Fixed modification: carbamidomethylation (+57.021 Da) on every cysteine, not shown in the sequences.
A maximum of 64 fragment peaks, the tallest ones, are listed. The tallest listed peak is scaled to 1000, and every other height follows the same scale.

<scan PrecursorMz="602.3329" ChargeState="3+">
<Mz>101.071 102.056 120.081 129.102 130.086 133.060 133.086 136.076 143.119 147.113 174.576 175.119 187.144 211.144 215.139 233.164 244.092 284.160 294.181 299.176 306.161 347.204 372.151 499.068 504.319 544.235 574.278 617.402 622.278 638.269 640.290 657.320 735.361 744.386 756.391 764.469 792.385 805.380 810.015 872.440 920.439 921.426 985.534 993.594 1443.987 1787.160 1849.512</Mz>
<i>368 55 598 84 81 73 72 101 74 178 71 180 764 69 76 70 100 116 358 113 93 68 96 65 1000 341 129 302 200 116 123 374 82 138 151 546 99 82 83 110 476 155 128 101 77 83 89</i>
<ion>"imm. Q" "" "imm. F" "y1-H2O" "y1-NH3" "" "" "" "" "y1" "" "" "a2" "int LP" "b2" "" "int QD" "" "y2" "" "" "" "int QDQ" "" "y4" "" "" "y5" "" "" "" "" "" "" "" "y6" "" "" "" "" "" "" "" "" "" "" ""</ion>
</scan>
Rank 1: TIQDQLDNLFLPLFK - 0.90
Modifications: none; Formula: C85H133N19O24; Calculated mass: 1803.9771 Da; Mass error: -0.1 ppm; Share of listed intensity explained: 52%; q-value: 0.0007; Taxon: Trypanosoma brucei; Precursor neutral mass: 1803.977 Da

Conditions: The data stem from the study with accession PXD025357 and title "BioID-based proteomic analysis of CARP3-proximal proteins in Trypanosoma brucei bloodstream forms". Species: Trypanosoma brucei. Experimental condition: material: cells; time: bloodstream form. Protein digestion was performed with trypsin. Source instrument: Q Exactive. Fragments with a clear isotope pattern were recalculated as singly charged ions.